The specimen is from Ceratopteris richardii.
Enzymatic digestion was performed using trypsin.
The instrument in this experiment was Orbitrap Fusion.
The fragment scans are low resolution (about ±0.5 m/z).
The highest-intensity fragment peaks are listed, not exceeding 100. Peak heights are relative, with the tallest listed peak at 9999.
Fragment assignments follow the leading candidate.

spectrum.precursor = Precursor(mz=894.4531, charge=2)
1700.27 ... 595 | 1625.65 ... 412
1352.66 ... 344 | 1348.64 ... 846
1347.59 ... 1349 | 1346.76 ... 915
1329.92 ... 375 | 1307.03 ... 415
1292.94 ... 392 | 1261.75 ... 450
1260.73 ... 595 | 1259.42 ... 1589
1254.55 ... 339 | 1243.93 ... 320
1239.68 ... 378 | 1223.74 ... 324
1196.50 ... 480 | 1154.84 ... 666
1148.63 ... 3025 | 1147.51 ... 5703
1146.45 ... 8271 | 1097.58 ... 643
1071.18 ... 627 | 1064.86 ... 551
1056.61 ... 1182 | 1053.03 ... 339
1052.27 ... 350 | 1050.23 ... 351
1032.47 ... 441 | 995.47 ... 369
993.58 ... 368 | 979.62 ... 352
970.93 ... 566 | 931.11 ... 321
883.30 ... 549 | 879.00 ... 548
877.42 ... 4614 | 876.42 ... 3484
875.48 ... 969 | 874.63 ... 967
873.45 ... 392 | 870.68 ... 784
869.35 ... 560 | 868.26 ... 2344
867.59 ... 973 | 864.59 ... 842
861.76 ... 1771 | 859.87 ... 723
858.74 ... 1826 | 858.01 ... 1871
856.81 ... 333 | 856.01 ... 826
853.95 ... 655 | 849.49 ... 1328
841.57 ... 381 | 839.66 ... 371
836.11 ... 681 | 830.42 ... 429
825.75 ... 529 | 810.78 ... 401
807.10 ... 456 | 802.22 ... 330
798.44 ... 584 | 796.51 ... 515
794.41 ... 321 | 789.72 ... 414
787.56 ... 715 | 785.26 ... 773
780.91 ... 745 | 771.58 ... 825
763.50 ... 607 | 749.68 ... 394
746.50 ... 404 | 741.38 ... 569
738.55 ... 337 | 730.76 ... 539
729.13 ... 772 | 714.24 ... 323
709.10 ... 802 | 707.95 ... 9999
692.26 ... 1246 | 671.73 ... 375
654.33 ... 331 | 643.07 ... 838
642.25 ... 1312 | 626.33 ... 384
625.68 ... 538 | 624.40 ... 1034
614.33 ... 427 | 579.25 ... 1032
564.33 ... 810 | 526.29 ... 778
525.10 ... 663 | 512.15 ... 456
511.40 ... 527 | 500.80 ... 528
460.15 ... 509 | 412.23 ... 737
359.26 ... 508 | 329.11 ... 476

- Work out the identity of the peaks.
  564.33 = y5, 692.26 = y6 +Q, 1146.45 = y11, 1259.42 = y12 +L, 1346.76 = y13 +S, 329.11 = b3 +VND, 642.25 = b6 +LSL, 1032.47 = y10-NH3, 624.40 = b6-H2O, 614.33 = a6, 1147.51 = y11 iso1

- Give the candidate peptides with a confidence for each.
  VNDLSLPASQAQNTAMK (prob. 99%)

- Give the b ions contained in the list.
  b3 and b6.

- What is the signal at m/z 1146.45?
  Peak m/z 1146.45 -> y11: the last 11 residues (PASQAQNTAMK), charge 1+.